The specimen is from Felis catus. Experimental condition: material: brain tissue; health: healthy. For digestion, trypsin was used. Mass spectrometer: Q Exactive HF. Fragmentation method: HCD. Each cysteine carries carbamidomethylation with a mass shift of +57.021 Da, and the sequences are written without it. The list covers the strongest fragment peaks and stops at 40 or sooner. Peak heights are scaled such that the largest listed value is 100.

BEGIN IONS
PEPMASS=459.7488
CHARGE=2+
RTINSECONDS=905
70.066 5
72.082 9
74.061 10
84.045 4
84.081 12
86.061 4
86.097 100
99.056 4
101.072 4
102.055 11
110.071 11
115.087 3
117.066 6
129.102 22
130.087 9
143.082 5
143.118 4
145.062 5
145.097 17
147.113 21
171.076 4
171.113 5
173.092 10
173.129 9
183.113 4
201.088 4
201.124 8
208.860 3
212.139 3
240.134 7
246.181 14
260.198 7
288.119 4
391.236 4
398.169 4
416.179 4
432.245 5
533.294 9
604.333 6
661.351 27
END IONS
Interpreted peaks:
ion	m/z
y1 +K	147.113
y2 +V	246.181
y4 +GE	432.245
y5 +T	533.294
y6 +A	604.333
y7 +G	661.351
b2 +GS	145.062
y1-H2O	129.102
y1-NH3	130.087
b3-H2O	240.134
a2	117.066
internal-LG-CO	143.118
internal-AT-CO	145.097
internal-LG	171.113
internal-AT	173.092
internal-SL-CO	173.129
internal-SL-H2O	183.113
internal-SL	201.124
internal-TGE	288.119
imm(V)	72.082
imm(T)	74.061
imm(E-H2O)	84.045
imm(K-NH3)	84.081
imm(L/I)	86.097
imm(E)	102.055
Sequence: GSLGATGEVK
Confidence in the match: firm, 99%
Could also be: none close
PTMs: none
Elemental formula: C38H67N11O15
Calculated mass: 917.4818 Da
Precursor error: +1.3 ppm
Species: Felis catus
Residues the ladder does not order: G1-S2, G7-E8